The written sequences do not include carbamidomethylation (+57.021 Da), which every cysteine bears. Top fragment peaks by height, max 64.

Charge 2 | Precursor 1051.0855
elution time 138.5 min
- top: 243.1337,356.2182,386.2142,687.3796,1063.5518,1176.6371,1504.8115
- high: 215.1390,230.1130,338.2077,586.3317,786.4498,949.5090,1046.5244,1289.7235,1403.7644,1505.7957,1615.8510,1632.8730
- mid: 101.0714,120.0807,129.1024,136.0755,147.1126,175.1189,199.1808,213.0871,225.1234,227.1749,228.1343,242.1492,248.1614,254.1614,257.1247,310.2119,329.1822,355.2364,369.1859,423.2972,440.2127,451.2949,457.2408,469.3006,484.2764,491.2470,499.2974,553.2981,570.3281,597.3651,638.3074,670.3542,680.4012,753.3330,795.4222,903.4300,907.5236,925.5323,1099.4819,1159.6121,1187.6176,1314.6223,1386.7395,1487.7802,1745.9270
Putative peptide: ELLLQTNLINYVTSIRPN, 0.99
Modifications: none
Bond coverage: 15 of 17
Species: Mus musculus
Neutral mass: 2100.156 Da
Peptide ends: one end was not made by the enzyme
Order not shown by the fragments: E1-L2, P17-N18
Annotation: 101.0714 -> Q immonium, 136.0755 -> Y immonium, 199.1808 -> LL-CO internal, 213.0871 -> y2-NH3, 215.1390 -> a2, 225.1234 -> b2-H2O, 227.1749 -> LL internal, 228.1343 -> NL internal, 230.1130 -> y2, 242.1492 -> LQ internal, 243.1337 -> b2, 254.1614 -> RP internal, 329.1822 -> TNL internal, 338.2077 -> b3-H2O, 355.2364 -> LLQ internal, 356.2182 -> b3, 369.1859 -> y3-NH3, 386.2142 -> y3, 451.2949 -> b4-H2O, 457.2408 -> LQTN internal, 469.3006 -> b4, 499.2974 -> y4, 586.3317 -> y5, 597.3651 -> b5, 670.3542 -> y6-NH3, 680.4012 -> b6-H2O, 687.3796 -> y6, 786.4498 -> y7, 795.4222 -> b7-NH3, 907.5236 -> b8-H2O, 925.5323 -> b8, 949.5090 -> y8, 1046.5244 -> y9-NH3, 1063.5518 -> y9, 1159.6121 -> y10-NH3, 1176.6371 -> y10, 1289.7235 -> y11, 1386.7395 -> y12-NH3, 1403.7644 -> y12, 1487.7802 -> y13-NH3, 1504.8115 -> y13, 1615.8510 -> y14-NH3, 1632.8730 -> y14

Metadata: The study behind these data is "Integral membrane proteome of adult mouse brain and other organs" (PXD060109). Biological source: Mus musculus. Sample conditions: genotype: wild type; material: skeletal muscle; extract: integral membrane fraction (carbonate-extracted); time: adult. The digestion used trypsin.